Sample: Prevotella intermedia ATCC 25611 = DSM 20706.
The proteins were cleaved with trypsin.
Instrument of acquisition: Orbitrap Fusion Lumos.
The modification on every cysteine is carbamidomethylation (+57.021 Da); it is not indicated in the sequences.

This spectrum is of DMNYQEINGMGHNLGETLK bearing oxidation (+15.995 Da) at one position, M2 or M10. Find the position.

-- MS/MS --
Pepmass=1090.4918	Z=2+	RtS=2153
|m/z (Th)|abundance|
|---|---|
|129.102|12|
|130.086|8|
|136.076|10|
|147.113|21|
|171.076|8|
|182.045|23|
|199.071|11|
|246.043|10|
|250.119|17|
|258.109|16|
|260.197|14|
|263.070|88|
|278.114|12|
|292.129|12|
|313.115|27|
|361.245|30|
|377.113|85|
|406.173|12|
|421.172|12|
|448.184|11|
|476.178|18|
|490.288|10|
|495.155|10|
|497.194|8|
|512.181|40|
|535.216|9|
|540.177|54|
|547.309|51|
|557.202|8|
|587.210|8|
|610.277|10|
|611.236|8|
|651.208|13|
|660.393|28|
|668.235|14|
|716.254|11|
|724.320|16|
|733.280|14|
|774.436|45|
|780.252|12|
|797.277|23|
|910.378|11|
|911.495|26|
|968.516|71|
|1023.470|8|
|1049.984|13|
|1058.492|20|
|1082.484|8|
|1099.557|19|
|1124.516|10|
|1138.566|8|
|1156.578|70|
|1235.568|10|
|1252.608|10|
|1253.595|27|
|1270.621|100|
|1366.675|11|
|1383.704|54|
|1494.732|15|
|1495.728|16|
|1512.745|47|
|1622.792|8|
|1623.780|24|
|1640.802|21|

Site assignment: M2 (DM(ox)NYQEINGMGHNLGETLK). What is seen for b2 at 263.070, b3 at 377.113 and y12 at 1270.621 fits M2 and does not fit M10.

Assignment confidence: confident, 99%
Explained peaks:
147.113 y1 +K
260.197 y2 +L
361.245 y3 +T
490.288 y4 +E
547.309 y5 +G
660.393 y6 +L
774.436 y7 +N
911.495 y8 +H
968.516 y9 +G
1099.557 y10 +M
1156.578 y11 +G
1270.621 y12 +N
1383.704 y13 +I
1512.745 y14 +E
1640.802 y15 +Q
263.070 b2 +DM(ox)
377.113 b3 +N
540.177 b4 +Y
668.235 b5 +Q
797.277 b6 +E
129.102 y1-H2O
130.086 y1-NH3
1138.566 y11-H2O
1252.608 y12-H2O
1253.595 y12-NH3
1366.675 y13-NH3
1494.732 y14-H2O
1495.728 y14-NH3
1622.792 y15-H2O
1623.780 y15-NH3
199.071 b2-CH4SO
313.115 b3-CH4SO
476.178 b4-CH4SO
651.208 b5-NH3
733.280 b6-CH4SO
780.252 b6-NH3
512.181 a4
1058.492 parent-CH4SO++
250.119 int. NY-CO
258.109 int. QE
278.114 int. NY
292.129 int. YQ
406.173 int. NYQ
421.172 int. YQE
535.216 int. NYQE
136.076 imm Y